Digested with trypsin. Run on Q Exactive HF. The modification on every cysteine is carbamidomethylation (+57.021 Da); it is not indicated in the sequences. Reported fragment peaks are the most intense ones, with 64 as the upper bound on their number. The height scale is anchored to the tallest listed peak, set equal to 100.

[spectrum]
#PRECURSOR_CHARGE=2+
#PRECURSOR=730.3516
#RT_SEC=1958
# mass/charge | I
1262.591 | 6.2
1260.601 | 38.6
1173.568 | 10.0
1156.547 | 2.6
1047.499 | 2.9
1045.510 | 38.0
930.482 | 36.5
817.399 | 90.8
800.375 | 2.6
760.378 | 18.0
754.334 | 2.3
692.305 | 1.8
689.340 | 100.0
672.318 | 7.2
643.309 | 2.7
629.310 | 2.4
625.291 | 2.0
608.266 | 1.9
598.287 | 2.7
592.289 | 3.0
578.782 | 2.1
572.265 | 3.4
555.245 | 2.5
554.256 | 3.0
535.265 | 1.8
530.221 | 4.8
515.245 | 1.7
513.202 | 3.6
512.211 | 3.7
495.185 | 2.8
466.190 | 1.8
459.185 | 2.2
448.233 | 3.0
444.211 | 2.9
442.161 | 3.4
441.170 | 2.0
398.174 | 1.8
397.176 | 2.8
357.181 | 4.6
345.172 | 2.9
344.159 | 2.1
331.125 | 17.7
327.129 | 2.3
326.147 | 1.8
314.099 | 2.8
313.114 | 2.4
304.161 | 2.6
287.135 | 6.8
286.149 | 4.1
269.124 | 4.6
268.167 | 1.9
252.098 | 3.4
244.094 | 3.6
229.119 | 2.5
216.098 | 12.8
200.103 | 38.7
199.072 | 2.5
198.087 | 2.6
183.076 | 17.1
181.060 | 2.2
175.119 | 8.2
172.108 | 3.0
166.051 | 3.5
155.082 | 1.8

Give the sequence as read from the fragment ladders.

The precursor at m/z 730.3516, charge 2+, has a neutral mass of 1458.689 Da.

The y ions, taken from the C-terminus, build up from water plus a proton (19.018):
y1 175.119: +156.101 = R
y3 448.233: +273.114 = a gap that fits C(+57.02) + L/I, or S + W (order open)
y4 535.265: +87.032 = S
y5 592.289: +57.024 = G
y6 689.340: +97.051 = P
y7 760.378: +71.038 = A
y8 817.399: +57.021 = G
y9 930.482: +113.083 = L/I
y10 1045.510: +115.028 = D
y11 1173.568: +128.058 = Q
y12 1260.601: +87.033 = S
Between the last y ion and the whole peptide (MH+): 199.09 = a gap that fits A + Q (order open)

b ladder, starting at 1.007 for a proton, read from the N-terminus:
b2 200.103: +199.096 = a gap that fits A + Q (order open)
b3 287.135: +87.032 = S
b5 530.221: +243.086 = a gap that fits D + Q, or E + N, or G + W (order open)
b6 643.309: +113.088 = L/I

These steps get as far as <gap 199.096>SQDLGAPGS<gap 273.114>R, leaving the gaps open. L is written for L/I.

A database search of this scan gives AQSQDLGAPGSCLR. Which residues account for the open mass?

AQ weighs 199.096, for the gap of 199.096.
C[Carbamidomethyl]L weighs 273.115, for the gap of 273.114.
Its calculated mass is 1458.689 Da, and the precursor gives 1458.689.

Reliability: 99%
Explained peaks: 175.12 y1 | 448.23 y3 | 535.27 y4 | 592.29 y5 | 689.34 y6 | 760.38 y7 | 817.40 y8 | 930.48 y9 | 1045.51 y10 | 1173.57 y11 | 1260.60 y12 | 200.10 b2 | 287.14 b3 | 530.22 b5 | 643.31 b6 | 672.32 y6-NH3 | 800.38 y8-NH3 | 1156.55 y11-NH3 | 183.08 b2-NH3 | 269.12 b3-H2O | 512.21 b5-H2O | 625.29 b6-H2O | 754.33 b8-NH3 | 172.11 a2 | 155.08 PG internal | 198.09 QS-H2O internal | 216.10 QS internal | 229.12 DL internal | 244.09 QD internal | 313.11 SQD-H2O internal | 326.15 QSQ-H2O internal | 331.13 SQD internal | 344.16 QSQ internal | 444.21 SQDL internal | 459.19 QSQD internal